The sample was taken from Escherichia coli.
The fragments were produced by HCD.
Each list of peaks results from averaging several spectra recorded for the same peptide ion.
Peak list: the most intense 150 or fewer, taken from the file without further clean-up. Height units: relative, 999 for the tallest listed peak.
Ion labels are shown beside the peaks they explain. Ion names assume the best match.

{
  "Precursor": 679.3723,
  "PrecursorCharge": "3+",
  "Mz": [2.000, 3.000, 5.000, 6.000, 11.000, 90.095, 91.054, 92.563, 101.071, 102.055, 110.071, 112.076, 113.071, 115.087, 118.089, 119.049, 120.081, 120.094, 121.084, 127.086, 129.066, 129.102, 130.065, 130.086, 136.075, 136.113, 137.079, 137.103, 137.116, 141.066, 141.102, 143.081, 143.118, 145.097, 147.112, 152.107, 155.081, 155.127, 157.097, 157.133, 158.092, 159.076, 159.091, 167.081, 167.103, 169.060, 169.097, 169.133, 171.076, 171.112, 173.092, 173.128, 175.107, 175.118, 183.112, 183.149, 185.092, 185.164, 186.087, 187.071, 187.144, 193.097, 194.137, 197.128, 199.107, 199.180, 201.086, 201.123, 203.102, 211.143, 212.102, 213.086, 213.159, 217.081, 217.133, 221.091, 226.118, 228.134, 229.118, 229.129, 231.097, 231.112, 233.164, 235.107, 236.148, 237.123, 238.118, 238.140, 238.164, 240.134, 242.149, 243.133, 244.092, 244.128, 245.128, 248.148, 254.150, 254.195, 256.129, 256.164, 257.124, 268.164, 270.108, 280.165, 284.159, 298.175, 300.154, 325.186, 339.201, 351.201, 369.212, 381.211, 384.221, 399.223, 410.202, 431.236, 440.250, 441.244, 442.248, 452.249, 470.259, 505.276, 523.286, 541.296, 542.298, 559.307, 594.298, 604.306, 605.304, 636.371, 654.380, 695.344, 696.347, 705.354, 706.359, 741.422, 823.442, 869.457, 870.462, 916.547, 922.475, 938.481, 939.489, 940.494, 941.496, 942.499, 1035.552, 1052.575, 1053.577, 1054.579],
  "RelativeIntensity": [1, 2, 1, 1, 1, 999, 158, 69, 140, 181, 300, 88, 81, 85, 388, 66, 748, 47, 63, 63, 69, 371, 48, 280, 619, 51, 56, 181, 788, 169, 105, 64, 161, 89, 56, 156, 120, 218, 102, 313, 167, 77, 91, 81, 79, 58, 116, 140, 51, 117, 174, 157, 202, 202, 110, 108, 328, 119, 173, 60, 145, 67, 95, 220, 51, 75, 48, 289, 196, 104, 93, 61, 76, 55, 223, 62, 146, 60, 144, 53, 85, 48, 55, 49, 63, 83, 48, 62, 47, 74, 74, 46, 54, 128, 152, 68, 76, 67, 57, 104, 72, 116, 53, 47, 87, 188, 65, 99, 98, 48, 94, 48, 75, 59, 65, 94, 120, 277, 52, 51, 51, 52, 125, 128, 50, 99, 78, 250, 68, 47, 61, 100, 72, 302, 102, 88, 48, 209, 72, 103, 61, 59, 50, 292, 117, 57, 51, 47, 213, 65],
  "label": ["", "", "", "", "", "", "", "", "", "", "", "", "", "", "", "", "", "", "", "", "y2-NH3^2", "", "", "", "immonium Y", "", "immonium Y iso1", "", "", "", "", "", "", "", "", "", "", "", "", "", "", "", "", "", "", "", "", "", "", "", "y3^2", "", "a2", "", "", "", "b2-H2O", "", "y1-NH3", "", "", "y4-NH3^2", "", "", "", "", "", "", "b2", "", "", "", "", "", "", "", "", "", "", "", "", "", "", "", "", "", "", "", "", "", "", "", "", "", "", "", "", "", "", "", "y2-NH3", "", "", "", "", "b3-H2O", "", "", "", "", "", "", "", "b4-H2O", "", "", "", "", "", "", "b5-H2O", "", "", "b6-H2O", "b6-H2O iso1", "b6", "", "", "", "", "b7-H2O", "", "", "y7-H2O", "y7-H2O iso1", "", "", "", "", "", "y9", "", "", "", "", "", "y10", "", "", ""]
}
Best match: TTLTAAIT(fo)TVLAKTYGGAAR(fo) - very low, 25%; else TTLTAAITT(fo)VLAKTYGGAAR(fo) - very low, 25%; else TTLTAAITTVLAK(fo)TYGGAAR(fo) - very low, 5%; else other - low, 45%